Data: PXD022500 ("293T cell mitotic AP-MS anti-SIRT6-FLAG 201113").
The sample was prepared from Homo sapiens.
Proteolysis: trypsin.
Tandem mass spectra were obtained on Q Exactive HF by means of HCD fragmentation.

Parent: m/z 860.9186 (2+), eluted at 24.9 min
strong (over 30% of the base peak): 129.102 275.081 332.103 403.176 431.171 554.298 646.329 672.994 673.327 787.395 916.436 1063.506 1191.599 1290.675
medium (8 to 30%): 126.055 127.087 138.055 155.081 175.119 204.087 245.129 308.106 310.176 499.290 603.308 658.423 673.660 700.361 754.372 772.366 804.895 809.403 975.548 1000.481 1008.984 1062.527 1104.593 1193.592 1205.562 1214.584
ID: (cam)-GC(cam)GVVKFESPEVAER, good
PTMs: carbamidomethylation on the N-terminus and carbamidomethylation on C2
Elemental formula: C73H117N21O25S
Calculated monoisotopic mass: 1719.8250 Da
Error: -1.4 ppm
Matched intensity: 42%
Cleavages seen: 10 of 14
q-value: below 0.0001
Protein match: Heterogeneous nuclear ribonucleoprotein M (HNRNPM, P52272)
Taxon: Homo sapiens
Residues the ladder does not order: G1-C2, E11-E14
Fragment ions:
mz,ion
175.119,y1
603.308,y5
700.361,y6
787.395,y7
916.436,y8
1063.506,y9
1191.599,y10
1290.675,y11
275.081,b2
332.103,b3
431.171,b4
403.176,a4